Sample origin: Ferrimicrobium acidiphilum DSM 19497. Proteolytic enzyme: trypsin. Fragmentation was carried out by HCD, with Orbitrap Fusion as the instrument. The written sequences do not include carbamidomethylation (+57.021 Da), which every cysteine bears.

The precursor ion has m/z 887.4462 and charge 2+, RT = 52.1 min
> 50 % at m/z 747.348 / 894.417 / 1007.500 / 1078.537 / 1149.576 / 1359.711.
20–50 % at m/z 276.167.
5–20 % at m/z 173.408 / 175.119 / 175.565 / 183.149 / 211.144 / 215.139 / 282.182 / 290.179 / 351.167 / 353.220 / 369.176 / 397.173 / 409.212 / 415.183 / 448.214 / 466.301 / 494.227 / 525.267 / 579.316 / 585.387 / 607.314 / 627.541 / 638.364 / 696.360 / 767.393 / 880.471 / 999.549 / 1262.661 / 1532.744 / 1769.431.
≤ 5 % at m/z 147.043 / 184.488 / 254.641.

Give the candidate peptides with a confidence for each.
1) ELGDPLAALFPMAGDTR (99%)

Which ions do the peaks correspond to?
m/z 747.348: y7
m/z 1078.537: y10
m/z 1149.576: y11
m/z 894.417: y8
m/z 1007.500: y9
m/z 1359.711: y13
m/z 276.167: y2
m/z 767.393: b8
m/z 696.360: b7
m/z 397.173: b4-18
m/z 282.182: int PLA
m/z 494.227: b5-18
m/z 1262.661: y12
m/z 183.149: int PL-28
m/z 466.301: int PLAAL
m/z 215.139: a2
m/z 607.314: b6-18
m/z 415.183: b4
m/z 211.144: int PL
m/z 353.220: int PLAA
m/z 448.214: y4
m/z 175.119: y1

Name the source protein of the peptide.
Peptidase M20 dimerisation domain-containing protein (FEAC_27960, A0A0D8FQP2), residues 276 to 292.

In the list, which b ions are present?
b4, b7 and b8.

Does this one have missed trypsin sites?
None.

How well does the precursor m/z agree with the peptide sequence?
The deviation from the calculated m/z of 887.4456 is +0.6 ppm.